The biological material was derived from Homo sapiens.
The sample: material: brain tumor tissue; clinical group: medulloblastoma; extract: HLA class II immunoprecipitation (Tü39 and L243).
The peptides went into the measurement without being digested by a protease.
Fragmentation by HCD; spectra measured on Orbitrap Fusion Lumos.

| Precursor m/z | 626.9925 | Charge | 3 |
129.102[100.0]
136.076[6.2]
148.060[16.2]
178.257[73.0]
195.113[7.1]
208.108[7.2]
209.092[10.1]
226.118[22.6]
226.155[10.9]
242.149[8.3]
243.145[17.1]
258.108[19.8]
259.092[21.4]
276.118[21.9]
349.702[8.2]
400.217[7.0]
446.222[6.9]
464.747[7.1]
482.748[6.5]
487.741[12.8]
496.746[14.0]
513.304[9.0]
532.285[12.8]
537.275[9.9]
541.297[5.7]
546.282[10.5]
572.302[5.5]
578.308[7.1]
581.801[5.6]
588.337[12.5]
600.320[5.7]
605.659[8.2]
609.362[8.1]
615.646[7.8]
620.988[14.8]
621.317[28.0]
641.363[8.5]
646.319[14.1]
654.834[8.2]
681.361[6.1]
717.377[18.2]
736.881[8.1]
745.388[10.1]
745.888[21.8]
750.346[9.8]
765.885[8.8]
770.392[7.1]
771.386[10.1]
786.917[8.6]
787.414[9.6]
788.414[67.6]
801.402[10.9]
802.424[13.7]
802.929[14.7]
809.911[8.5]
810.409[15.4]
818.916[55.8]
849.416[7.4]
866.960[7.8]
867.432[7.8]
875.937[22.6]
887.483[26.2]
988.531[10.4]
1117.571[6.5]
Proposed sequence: KNPKFM[Oxidation]ETVAEKALQE (very strong, 99%)
Monoisotopic mass: 1877.9557 Da
Share of listed intensity explained: 64%
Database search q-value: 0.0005
Taxon: Homo sapiens
Measured neutral mass: 1877.956 Da
Order not shown by the fragments: K4-M6, K12-A13
Peak assignments:
y1	148.060
b2-NH3	226.118
int(PK)	226.155
int(LQ)	242.149
b2	243.145
y2-H2O	258.108
y2-NH3	259.092
y2	276.118
int(AEKA)	400.217
b7²⁺	446.222
b8-H2O²⁺	487.741
b8²⁺	496.746
b9-H2O²⁺	537.275
b9²⁺	546.282
b10²⁺	581.801
y5	588.337
p-CH4SO³⁺	605.659
p-H2O³⁺	620.988
p-NH3³⁺	621.317
b11²⁺	646.319
y6	717.377
b13-H2O²⁺	736.881
b13²⁺	745.888
int(PKFM[Oxidation]ET)	750.346
y13²⁺	770.392
y7-NH3	771.386
y14-CH4SO²⁺	786.917
y14-CH4SO²⁺ M+1	787.414
y7	788.414
b14²⁺	802.424
b14²⁺ M+1	802.929
y14-H2O²⁺	809.911
y14-NH3²⁺	810.409
y14²⁺	818.916
y15-NH3²⁺	867.432
y15²⁺	875.937
y8	887.483
y9	988.531
y10	1117.571